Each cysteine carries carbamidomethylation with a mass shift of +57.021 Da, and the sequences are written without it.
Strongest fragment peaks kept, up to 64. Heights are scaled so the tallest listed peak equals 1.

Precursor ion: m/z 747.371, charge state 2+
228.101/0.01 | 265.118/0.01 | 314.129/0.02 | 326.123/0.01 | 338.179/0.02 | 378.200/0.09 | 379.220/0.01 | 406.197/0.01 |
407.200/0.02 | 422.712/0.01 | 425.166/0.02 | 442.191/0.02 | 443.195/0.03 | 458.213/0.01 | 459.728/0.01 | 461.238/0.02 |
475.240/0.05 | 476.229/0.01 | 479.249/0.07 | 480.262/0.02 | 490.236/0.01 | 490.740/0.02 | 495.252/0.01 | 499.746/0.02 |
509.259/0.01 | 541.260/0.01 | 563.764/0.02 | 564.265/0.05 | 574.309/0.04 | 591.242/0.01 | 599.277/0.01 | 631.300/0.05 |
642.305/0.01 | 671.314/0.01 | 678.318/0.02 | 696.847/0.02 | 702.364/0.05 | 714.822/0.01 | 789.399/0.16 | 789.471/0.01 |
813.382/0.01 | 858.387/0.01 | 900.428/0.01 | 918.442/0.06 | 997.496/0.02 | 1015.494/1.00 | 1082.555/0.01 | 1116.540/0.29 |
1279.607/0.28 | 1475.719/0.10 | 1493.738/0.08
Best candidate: TIYTPESQVHYR
Estimated probability: 99%
Molecular formula: C67H100N18O21 | Calculated monoisotopic mass: 1492.7310 Da | Matched intensity: 82% | Bonds covered: 10 of 11
Assignments:
| m/z | ion |
|---|---|
| 338.179 | y2 +YR |
| 475.240 | y3 +H |
| 574.309 | y4 +V |
| 702.364 | y5 +Q |
| 789.399 | y6 +S |
| 918.442 | y7 +E |
| 459.728 | y7 2+ |
| 1015.494 | y8 +P |
| 1116.540 | y9 +T |
| 1279.607 | y10 +Y |
| 696.847 | y11 2+ +I |
| 378.200 | b3 +TIY |
| 479.249 | b4 +T |
| 458.213 | y3-NH3 |
| 900.428 | y7-H2O |
| 631.300 | y10-H2O 2+ |
| 461.238 | b4-H2O |
| 1493.738 | prec |
| 265.118 | int YT |
| 442.191 | int PESQ |
| 541.260 | int PESQV |
| 678.318 | int PESQVH |

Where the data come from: Cleaved with trypsin. Measurements were performed with timsTOF Pro as the instrument.